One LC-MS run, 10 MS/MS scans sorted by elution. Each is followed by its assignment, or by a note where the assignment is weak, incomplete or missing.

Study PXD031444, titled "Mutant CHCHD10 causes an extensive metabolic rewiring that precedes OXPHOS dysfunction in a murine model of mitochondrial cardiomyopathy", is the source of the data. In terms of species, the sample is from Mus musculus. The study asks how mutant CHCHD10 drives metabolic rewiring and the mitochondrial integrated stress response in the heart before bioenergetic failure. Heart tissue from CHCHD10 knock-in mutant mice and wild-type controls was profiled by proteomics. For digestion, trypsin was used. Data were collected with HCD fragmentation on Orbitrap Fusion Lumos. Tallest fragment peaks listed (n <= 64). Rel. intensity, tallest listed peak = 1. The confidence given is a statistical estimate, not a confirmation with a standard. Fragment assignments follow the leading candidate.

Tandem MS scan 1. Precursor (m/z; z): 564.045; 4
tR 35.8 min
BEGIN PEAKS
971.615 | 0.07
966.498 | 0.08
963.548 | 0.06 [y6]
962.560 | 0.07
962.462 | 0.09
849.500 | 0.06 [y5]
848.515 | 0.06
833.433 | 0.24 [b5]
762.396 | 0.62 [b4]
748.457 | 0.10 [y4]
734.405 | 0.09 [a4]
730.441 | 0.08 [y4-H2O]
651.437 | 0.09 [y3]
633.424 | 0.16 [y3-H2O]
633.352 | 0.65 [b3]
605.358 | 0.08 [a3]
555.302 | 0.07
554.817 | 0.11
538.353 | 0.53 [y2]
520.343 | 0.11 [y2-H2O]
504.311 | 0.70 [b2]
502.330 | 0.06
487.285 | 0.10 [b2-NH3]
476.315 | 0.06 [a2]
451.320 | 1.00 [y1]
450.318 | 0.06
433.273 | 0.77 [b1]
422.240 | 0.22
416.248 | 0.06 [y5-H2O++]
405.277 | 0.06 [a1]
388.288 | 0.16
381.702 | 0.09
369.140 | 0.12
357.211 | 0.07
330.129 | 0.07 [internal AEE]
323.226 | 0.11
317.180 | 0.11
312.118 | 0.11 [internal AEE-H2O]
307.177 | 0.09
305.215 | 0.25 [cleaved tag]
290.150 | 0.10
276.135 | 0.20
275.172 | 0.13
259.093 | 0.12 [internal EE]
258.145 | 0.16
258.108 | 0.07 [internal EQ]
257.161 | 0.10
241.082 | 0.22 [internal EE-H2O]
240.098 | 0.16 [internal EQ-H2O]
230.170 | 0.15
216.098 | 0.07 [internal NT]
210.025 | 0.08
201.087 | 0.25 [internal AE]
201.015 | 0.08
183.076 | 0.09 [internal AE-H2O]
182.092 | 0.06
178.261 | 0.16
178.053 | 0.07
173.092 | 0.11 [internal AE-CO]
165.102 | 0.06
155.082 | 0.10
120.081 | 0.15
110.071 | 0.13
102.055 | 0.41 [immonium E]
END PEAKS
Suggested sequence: [+304.2071]-QAEEAEEQANTN[-17.0265]LSK[+304.2071] (55%); alternatively [+304.2071]-QAEEAEEQAN[-17.0265]TNLSK[+304.2071] (10%); alternatively [+304.2071]-QAEEAEEQ[-17.0265]ANTNLSK[+304.2071] (5%)
Positional isomers that this scan does not fully resolve.

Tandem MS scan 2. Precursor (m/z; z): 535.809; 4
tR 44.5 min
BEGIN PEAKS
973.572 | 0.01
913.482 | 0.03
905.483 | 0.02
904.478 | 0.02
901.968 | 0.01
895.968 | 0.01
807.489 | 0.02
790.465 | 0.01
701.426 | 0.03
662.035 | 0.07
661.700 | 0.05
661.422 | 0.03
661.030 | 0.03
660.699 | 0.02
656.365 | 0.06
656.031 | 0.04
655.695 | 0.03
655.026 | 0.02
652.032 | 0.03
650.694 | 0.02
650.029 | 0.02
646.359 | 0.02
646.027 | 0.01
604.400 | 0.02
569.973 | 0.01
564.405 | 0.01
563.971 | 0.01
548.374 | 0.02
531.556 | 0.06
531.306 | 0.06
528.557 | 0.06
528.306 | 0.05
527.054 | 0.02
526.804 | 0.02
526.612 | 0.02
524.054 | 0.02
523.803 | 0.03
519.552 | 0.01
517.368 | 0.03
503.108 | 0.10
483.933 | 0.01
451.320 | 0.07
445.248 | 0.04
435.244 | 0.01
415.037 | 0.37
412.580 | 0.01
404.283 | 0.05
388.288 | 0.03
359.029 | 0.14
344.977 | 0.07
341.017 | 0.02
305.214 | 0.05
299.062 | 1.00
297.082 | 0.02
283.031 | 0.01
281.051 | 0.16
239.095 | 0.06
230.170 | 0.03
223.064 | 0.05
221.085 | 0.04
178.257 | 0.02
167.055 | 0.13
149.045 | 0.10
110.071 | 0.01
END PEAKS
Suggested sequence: no confident match

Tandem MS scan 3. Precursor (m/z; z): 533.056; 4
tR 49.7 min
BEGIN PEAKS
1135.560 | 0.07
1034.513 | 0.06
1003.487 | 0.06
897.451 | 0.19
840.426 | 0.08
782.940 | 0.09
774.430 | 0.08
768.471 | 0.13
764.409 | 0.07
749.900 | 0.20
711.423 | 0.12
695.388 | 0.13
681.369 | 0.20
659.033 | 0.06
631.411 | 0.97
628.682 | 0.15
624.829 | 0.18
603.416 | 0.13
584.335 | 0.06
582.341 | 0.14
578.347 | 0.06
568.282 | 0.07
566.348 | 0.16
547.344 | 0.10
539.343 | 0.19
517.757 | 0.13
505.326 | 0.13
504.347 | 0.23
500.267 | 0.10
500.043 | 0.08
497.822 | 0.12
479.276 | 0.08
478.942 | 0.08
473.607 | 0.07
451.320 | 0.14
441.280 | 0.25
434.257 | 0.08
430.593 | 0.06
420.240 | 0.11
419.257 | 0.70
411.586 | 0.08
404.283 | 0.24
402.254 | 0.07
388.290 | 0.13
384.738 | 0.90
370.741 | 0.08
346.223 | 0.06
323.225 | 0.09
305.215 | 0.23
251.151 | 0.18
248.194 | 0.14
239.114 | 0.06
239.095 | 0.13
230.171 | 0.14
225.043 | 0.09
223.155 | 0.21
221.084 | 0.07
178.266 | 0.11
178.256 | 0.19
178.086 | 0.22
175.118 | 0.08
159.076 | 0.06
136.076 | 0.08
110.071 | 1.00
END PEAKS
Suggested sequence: unassigned

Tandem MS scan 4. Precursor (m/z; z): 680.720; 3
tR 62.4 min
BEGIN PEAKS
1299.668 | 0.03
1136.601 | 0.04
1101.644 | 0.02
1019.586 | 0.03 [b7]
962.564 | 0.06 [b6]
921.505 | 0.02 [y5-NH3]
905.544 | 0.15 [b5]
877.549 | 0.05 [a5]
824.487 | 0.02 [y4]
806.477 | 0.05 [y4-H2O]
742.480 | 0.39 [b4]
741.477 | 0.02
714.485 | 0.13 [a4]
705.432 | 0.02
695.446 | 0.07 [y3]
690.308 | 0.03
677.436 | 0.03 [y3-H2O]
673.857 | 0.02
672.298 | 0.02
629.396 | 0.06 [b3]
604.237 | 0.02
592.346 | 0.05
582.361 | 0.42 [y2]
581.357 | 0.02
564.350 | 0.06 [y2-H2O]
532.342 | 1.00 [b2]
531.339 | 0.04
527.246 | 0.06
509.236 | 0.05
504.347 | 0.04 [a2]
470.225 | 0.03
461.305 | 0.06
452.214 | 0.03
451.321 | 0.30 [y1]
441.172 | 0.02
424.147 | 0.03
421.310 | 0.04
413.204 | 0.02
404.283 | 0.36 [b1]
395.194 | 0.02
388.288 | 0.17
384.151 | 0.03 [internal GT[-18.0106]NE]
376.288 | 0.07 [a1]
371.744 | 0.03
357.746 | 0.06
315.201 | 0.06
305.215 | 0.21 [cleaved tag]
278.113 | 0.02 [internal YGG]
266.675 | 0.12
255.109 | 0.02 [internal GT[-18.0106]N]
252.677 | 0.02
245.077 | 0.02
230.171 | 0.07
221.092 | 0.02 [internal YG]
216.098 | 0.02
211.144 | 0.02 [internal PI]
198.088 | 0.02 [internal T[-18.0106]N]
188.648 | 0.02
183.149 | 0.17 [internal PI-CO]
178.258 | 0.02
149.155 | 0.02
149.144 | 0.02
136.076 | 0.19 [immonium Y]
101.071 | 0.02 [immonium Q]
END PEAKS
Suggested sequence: [+304.2071]-VQPIYGGT[-18.0106]NEIMK[+304.2071] (90%)
Organism: Mus musculus

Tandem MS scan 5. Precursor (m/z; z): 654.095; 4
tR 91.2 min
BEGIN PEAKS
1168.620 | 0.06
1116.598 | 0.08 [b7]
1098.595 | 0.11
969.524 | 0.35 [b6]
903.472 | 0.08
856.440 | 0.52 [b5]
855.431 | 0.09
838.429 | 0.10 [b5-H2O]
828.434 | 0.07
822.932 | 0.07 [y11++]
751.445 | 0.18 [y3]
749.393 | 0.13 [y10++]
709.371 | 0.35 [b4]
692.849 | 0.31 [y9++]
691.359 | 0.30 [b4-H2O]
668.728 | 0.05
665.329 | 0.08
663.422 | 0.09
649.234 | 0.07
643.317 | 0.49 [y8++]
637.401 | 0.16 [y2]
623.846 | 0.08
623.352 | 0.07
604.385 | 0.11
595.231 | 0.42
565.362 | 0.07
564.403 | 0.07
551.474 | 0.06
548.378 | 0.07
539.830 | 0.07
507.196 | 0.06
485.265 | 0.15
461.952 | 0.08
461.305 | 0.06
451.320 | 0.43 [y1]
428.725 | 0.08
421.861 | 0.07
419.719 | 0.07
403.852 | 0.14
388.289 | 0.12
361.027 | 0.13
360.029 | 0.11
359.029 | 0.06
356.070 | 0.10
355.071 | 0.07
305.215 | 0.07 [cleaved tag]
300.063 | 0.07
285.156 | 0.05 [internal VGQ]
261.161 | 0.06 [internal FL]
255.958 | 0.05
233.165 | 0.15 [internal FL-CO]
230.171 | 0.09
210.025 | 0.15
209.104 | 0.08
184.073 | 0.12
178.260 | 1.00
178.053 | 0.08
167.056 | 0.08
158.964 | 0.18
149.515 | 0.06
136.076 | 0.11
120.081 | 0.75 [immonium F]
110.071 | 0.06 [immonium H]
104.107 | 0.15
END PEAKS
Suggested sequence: [+304.2071]-SDTTFLFLVGQD[-18.0106]DHNWK[+304.2071] (45%); alternatively [+304.2071]-SDTTFLFLVGQDD[-18.0106]HNWK[+304.2071] (45%)
Positional isomers that this scan does not fully resolve.

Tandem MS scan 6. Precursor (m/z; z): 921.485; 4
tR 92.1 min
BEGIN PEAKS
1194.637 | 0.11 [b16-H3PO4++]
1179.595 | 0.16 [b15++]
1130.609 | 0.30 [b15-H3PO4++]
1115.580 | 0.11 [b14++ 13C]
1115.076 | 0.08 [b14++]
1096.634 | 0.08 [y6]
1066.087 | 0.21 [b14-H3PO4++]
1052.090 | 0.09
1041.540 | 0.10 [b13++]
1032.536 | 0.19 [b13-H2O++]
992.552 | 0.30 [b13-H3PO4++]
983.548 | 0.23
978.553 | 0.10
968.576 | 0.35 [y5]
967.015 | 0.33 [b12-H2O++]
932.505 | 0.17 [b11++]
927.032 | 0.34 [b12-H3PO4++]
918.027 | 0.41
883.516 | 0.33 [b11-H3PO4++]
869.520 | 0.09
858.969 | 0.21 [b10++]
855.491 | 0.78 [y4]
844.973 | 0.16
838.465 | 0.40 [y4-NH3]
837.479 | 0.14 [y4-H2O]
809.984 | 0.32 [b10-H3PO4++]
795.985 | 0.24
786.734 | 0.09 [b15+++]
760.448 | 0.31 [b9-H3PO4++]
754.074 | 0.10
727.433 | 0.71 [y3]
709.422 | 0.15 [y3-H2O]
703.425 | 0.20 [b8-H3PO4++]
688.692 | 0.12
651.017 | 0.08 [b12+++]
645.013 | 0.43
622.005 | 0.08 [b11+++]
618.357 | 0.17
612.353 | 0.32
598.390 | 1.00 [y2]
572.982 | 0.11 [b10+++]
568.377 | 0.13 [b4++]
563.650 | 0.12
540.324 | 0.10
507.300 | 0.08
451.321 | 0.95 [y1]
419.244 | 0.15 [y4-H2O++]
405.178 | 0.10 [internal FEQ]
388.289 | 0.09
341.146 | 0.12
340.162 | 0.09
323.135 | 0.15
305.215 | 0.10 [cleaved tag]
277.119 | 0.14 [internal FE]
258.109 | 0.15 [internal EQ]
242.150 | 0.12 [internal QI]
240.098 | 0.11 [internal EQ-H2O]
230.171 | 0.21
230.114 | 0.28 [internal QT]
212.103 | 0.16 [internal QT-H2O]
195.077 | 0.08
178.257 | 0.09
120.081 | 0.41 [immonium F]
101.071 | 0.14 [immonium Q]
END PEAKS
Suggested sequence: [+304.2071]-K[+304.2071]RIEGGSS[+79.9663]NVFSMFEQTQIQEFK[+304.2071] (55%); alternatively [+304.2071]-K[+304.2071]RIEGGS[+79.9663]SNVFSMFEQTQIQEFK[+304.2071] (40%)
Positional isomers that this scan does not fully resolve.

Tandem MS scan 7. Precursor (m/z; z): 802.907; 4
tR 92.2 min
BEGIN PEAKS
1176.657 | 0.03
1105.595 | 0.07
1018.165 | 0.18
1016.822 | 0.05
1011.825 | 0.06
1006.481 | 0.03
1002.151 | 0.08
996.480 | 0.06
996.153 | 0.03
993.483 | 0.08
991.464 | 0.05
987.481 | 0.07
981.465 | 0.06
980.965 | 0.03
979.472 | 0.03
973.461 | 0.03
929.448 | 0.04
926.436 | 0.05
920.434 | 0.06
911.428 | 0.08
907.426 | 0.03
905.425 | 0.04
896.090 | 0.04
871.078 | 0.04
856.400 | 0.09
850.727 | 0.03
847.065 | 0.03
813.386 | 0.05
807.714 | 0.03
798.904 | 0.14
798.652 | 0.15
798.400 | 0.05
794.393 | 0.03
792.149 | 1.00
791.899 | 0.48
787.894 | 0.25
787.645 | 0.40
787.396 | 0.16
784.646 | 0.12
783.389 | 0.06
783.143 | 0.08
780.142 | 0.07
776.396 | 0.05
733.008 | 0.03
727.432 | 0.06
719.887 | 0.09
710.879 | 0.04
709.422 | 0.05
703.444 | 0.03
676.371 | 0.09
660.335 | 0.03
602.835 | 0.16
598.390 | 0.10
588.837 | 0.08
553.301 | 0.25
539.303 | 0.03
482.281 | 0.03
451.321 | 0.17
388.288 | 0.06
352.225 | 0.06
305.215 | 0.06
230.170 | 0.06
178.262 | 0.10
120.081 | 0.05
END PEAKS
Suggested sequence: not identified

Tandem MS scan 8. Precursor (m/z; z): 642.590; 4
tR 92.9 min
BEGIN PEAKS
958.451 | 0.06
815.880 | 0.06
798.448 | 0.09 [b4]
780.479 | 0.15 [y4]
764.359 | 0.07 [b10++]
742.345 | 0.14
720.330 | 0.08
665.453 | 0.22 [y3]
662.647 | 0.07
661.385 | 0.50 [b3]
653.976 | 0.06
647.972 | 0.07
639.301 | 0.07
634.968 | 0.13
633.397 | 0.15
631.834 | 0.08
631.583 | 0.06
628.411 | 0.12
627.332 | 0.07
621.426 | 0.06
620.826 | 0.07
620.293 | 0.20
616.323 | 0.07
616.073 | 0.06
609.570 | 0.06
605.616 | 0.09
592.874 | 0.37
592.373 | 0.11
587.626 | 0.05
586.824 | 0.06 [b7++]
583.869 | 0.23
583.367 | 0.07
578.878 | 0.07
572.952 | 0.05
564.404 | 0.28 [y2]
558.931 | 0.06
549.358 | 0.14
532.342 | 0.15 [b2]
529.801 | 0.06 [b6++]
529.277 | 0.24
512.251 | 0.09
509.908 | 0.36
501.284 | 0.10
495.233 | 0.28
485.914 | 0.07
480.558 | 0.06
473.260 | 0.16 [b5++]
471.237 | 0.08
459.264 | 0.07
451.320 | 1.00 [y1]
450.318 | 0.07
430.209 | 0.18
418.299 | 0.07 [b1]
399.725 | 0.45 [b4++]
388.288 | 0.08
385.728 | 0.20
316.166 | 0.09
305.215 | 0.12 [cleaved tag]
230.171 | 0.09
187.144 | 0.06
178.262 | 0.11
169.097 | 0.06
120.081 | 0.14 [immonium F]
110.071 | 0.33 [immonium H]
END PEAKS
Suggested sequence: [+304.2071]-LNEHFLNTTDFLDTIK[+304.2071] and a calcium ion in place of two protons (+37.947 Da), position not fixed by the fragments (90%)
Organism: Mus musculus

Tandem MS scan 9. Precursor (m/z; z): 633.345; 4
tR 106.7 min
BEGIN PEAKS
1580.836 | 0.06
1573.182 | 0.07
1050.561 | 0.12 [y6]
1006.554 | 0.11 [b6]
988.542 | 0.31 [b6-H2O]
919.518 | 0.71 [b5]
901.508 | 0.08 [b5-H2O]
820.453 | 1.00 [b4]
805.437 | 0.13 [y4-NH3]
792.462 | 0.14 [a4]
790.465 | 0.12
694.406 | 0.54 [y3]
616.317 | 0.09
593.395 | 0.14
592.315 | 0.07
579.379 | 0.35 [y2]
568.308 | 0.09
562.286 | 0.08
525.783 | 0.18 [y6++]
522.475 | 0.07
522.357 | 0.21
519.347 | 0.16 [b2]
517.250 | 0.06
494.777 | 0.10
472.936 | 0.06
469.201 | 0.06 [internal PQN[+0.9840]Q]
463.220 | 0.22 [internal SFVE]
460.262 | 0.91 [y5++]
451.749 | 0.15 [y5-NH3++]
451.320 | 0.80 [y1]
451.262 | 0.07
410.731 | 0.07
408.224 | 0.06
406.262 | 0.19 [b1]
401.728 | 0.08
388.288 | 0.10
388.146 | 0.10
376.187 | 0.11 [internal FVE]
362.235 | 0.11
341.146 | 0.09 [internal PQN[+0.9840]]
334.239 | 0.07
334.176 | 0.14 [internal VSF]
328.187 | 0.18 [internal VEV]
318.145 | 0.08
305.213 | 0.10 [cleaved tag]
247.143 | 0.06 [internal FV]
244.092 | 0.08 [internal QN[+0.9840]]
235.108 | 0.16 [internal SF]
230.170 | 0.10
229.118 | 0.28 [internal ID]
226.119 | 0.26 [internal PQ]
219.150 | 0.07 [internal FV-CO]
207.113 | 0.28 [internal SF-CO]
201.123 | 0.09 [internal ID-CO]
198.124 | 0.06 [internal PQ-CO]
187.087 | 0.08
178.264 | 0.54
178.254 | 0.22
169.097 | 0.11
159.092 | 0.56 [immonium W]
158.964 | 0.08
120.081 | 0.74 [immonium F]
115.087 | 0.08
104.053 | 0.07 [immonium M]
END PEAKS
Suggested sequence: [+304.2071]-TIDWVSFVEVMPQN[+0.9840]QK[+304.2071] (98%)
Organism: Mus musculus

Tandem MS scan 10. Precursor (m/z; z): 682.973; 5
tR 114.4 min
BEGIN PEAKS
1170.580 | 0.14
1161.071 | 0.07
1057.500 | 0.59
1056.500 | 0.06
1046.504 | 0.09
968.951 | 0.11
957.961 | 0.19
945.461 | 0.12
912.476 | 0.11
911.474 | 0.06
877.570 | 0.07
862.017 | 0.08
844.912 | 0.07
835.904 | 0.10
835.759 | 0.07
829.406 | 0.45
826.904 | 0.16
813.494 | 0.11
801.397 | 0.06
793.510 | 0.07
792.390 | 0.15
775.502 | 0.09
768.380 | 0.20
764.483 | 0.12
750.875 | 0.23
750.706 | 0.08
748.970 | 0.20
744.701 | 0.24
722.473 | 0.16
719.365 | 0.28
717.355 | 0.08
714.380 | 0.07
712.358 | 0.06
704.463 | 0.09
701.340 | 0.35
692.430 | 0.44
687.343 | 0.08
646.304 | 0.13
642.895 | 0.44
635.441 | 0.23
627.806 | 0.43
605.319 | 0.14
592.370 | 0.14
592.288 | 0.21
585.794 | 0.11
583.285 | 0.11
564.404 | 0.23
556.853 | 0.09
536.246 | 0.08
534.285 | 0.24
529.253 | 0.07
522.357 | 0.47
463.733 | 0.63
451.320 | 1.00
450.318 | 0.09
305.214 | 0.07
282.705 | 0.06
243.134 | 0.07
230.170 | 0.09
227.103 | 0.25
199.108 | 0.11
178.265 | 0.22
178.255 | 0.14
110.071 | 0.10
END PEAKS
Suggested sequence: unknown